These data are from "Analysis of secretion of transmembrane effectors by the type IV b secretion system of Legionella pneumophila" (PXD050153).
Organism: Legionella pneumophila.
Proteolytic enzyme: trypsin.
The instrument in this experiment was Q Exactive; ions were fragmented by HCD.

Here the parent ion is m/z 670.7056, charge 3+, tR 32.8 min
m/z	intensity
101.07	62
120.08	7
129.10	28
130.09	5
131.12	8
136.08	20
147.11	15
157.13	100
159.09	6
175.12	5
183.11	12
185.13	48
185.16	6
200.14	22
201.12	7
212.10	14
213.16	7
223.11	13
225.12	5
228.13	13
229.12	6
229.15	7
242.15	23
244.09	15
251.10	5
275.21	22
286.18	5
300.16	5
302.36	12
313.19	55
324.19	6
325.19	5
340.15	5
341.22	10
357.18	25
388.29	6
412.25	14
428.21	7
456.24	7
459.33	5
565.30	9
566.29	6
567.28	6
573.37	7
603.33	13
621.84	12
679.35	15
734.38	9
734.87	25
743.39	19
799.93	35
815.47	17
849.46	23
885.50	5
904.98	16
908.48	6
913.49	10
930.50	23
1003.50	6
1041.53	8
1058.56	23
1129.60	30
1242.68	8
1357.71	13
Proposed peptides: {"ALQVLQDLAQDNQNAIKK": "very strong"}
Mods: none | Calculated monoisotopic mass: 2009.0906 Da | Mass error: +2.2 ppm | Explained intensity: 82% | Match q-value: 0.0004 | Order not fixed by the main ion series: A1-L2, N12-Q13
Explained peaks: imm(Q) at 101.07; y1-H2O at 129.10; y1-NH3 at 130.09; y1 at 147.11; a2 at 157.13; b2 at 185.13; internal VL-CO at 185.16; internal QV-CO at 200.14; internal DL-CO at 201.12; internal VL at 213.16; internal QV at 228.13; internal DL at 229.12; internal LQ at 242.15; internal QD at 244.09; y2 at 275.21; internal DLA at 300.16; b3 at 313.19; internal LQV at 341.22; internal LQD at 357.18; y3 at 388.29; b4 at 412.25; internal QDLA at 428.21; internal VLQD at 456.24; y4 at 459.33; y10++ at 565.30; y5 at 573.37; y11++ at 621.84; y12++ at 679.35; y13-H2O++ at 734.38; y13-NH3++ at 734.87; y13++ at 743.39; y14++ at 799.93; y7 at 815.47; y15++ at 849.46; y16-NH3++ at 904.98; y16++ at 913.49; y8 at 930.50; y9-NH3 at 1041.53; y9 at 1058.56; y10 at 1129.60; y11 at 1242.68; y12 at 1357.71